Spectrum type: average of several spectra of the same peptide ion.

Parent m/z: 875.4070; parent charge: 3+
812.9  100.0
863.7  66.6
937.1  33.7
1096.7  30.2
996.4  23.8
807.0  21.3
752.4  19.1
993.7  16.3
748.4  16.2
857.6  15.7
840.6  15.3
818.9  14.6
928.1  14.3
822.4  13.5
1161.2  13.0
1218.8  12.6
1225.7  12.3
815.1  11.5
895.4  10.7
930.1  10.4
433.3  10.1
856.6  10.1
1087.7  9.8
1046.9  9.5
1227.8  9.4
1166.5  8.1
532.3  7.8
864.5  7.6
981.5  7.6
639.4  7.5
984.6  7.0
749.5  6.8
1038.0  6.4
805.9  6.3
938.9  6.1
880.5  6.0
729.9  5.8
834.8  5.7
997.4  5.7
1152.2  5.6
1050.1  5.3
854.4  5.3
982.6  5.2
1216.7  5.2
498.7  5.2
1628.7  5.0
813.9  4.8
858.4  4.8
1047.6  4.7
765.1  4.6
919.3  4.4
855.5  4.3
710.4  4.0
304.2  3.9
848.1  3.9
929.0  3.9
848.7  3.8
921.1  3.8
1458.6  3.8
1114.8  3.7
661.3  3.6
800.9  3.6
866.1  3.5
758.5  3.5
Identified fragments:
y2 +ER 304.2
y3 +E 433.3
y4 +V 532.3
y5 +E 661.3
y6 +S 748.4
y7 +M(ox) 895.4
y8 +T 996.4
y8++ 498.7
y10 +GL 1166.5
y13++ +M(ox)NT 765.1
y14++ +D 822.4
y16++ +QT 937.1
y17++ +L 993.7
y18++ +L 1050.1
y19++ +E 1114.8
y21++ +PE 1227.8
b6 639.4
b7 +L 752.4
b8 +Q 880.5
b9 +T 981.5
b13 1458.6
b13++ 729.9
b14++ +G 758.5
b15 +L 1628.7
b15++ 815.1
b17++ +TM(ox) 938.9
b19++ +SE 1046.9
b21++ +VE 1161.2
y16-H2O++ 928.1
y17-H2O++ 984.6
y21-H2O++ 1218.8
b15-H2O++ 805.9
b16-H2O++ 856.6
b17-H2O++ 930.1
b19-H2O++ 1038.0
b20-H2O++ 1087.7
b21-H2O++ 1152.2
b22-H2O++ 1216.7
b20++ or b10 1096.7
b22++ or b11-H2O 1225.7
y8 M+1 997.4
Shortlist:
1) AVPEELLQTDM(ox)NTGLTM(ox)SEVEER (99%)
Modified residues: oxidation on M11 and oxidation on M17; Monoisotopic mass: 2623.1993 Da; Bond coverage: 17 of 22; From protein: Plasma membrane ATPase 1 (pma1, P09627); Location: 72-94

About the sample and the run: Origin (species): Schizosaccharomyces pombe. The peptide ions were fragmented by CID. MS2 resolution: low (0.5 m/z tolerance).